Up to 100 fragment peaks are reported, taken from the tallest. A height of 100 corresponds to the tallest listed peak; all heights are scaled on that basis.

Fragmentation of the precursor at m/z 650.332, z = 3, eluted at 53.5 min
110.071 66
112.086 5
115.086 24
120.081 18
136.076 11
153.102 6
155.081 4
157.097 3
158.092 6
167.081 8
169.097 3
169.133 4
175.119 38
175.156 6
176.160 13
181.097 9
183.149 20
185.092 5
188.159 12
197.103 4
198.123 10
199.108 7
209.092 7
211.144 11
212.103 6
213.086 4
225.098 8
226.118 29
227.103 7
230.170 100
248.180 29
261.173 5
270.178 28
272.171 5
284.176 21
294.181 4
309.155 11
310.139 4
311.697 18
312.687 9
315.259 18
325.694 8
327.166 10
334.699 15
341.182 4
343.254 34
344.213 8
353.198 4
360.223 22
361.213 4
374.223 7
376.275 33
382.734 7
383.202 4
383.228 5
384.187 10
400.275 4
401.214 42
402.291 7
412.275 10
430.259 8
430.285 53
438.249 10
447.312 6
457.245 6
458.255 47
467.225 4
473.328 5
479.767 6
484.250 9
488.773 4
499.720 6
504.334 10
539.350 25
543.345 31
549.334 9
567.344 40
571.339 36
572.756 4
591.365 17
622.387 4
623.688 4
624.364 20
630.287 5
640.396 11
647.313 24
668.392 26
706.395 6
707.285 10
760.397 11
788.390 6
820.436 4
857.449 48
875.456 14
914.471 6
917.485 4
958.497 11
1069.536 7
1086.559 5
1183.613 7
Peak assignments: {"whole tag": 230.170, "imm. H": 110.071, "b2": 430.285, "y7-H3PO4": 857.449, "y3": 401.214, "b3": 567.344, "y1": 175.119, "b1": 343.254, "int(PQ)": 226.118, "b4": 668.392, "a3": 539.350, "y5-H3PO4": 647.313, "b3++": 284.176, "int(PL-CO)": 183.149, "a1": 315.259, "b4++": 334.699, "y6-H3PO4": 760.397, "y8-H3PO4": 958.497, "int(PL)": 211.144, "a4": 640.396, "int(TPQ-H2O)": 309.155, "imm. Y": 136.076, "y3-NH3": 384.187, "int(PQ-CO)": 198.123, "b2-H2O": 412.275, "b6-H2O++": 438.249, "int(TPQ)": 327.166, "b3-H2O": 549.334, "y4-H3PO4": 484.250, "int(TP-H2O)": 181.097, "int(SH)": 225.098, "b4-H2O++": 325.694, "int(PE)": 227.103, "b5-H2O++": 374.223, "a2": 402.291, "int(TP)": 199.108, "y10-H3PO4": 1183.613, "int(PE-H2O)": 209.092, "y1-NH3": 158.092, "b5++": 383.228, "imm. R-NH3": 112.086, "y9-H3PO4": 1086.559, "b7-H2O++": 488.773, "int(SH-CO)": 197.103, "y3-H2O": 383.202}
Candidate: (+229.16)-ISHTPQTPLYT(+79.97)PER
Match probability: 95%
Not ruled out: -
Modified residues: a TMT 6/10/11-plex tag on the N-terminus and phosphorylation on T11 | Chemical formula: C81[13C]4H135N21[15N]O28P | Intensity explained: 59% | Bonds covered: 7 of 13 | Taxon: Homo sapiens | Residues whose order the peaks leave open: Q6-T11, P12-E13

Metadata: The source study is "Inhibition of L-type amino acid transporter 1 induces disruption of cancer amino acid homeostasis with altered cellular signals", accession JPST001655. The sample under study is from Homo sapiens. Recorded for this sample: material: biliary tract cancer cells; strain: KKU-213; time: 30 min; extract: Fe(III)-IMAC phosphopeptide enrichment. The proteins underwent trypsin digestion. The mass spectrometer used for acquisition was Q Exactive.